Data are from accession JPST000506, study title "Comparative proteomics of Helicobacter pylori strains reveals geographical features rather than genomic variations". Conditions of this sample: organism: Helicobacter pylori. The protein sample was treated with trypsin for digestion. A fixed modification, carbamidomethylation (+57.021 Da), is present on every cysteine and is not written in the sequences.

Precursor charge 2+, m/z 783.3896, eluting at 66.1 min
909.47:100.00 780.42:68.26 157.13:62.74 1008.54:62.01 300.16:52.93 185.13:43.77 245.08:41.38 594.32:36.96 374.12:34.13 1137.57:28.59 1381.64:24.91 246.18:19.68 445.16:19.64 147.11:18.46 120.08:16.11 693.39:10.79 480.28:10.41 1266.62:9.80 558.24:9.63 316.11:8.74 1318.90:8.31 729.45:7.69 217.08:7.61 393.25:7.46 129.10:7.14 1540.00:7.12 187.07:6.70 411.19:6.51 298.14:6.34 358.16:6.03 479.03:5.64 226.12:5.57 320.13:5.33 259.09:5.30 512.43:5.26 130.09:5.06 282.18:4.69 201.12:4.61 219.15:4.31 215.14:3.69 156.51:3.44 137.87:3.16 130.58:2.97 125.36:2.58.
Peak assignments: 147.11: y1 +K; 246.18: y2 +V; 393.25: y3 +F; 480.28: y4 +S; 594.32: y5 +N; 693.39: y6 +V; 780.42: y7 +S; 909.47: y8 +E; 1008.54: y9 +V; 1137.57: y10 +E; 1266.62: y11 +E; 1381.64: y12 +D; 185.13: b2 +LA; 300.16: b3 +D; 558.24: b5 +EE; 129.10: y1-H2O; 130.09: y1-NH3; 411.19: b4-H2O; 157.13: a2; 187.07: internal AD; 217.08: internal ES; 245.08: internal DE; 259.09: internal EE; 316.11: internal ADE; 374.12: internal DEE; 445.16: internal ADEE; 120.08: imm. F
Candidate: LADEEVESVNSFVK
Probability: 99%
Modified residues: none
Chemical formula: C68H108N16O26
Error: +1.6 ppm
Cleavages seen: 12 of 13
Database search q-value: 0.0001
Measured neutral mass: 1564.765 Da
Order taken from the database: L1-A2